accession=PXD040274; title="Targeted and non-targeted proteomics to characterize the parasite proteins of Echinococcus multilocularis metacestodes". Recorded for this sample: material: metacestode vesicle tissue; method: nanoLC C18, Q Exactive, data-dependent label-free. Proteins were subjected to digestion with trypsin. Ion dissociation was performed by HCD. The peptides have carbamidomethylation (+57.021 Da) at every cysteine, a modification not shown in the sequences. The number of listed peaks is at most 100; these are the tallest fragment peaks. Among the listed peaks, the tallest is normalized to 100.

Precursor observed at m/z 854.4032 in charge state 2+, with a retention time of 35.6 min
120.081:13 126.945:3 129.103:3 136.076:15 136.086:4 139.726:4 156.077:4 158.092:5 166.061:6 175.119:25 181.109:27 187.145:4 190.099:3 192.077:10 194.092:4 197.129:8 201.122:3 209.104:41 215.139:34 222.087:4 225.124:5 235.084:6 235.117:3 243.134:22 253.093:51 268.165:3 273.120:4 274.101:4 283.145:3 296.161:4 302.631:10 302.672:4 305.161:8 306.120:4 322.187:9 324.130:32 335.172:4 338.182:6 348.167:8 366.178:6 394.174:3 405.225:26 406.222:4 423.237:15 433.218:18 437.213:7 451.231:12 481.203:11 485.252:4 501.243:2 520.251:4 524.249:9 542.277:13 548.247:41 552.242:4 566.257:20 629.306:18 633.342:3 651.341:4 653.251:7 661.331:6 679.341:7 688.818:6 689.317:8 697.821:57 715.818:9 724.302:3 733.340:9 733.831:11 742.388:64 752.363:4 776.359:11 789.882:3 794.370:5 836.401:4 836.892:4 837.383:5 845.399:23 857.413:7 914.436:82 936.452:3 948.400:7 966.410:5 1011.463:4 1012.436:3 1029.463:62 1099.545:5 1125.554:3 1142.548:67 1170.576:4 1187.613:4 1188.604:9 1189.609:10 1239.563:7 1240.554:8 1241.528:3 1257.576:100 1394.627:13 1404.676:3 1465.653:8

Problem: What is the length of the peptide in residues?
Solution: Number of residues: 15.

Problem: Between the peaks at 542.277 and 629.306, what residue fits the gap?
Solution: The gap equals 87.029 and corresponds to serine (S), which has a residue mass of 87.032.

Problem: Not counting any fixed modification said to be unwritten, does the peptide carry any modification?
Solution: No modifications to list.

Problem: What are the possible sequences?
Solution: ELAHDLDGDLSGYFR (99%)

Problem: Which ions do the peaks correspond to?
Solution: 120.081 (immonium F) | 136.076 (immonium Y) | 158.092 (y1-NH3) | 175.119 (y1) | 181.109 (int AH-CO) | 201.122 (int LS) | 209.104 (int AH) | 215.139 (a2) | 225.124 (b2-H2O) | 243.134 (b2) | 253.093 (int HD) | 296.161 (b3-H2O) | 305.161 (y2-NH3) | 322.187 (y2) | 324.130 (int AHD) | 366.178 (int HDL) | 423.237 (a4) | 433.218 (b4-H2O) | 437.213 (int LAHD) | 451.231 (b4) | 481.203 (int HDLD) | 485.252 (y3) | 542.277 (y4) | 548.247 (b5-H2O) | 566.257 (b5) | 629.306 (y5) | 661.331 (b6-H2O) | 679.341 (b6) | 688.818 (y12-H2O^2) | 689.317 (y12-H2O^2 M+1) | 697.821 (y12^2) | 733.340 (y13^2) | 742.388 (y6) | 776.359 (b7-H2O) | 789.882 (y14^2) | 794.370 (b7) | 845.399 (parent-H2O^2) | 857.413 (y7) | 914.436 (y8) | 948.400 (b9-H2O) | 966.410 (b9) | 1012.436 (y9-NH3) | 1029.463 (y9) | 1142.548 (y10) | 1239.563 (y11-H2O) | 1240.554 (y11-NH3) | 1257.576 (y11) | 1394.627 (y12)

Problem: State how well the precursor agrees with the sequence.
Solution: Theoretical m/z 854.4023; mass error +1.1 ppm.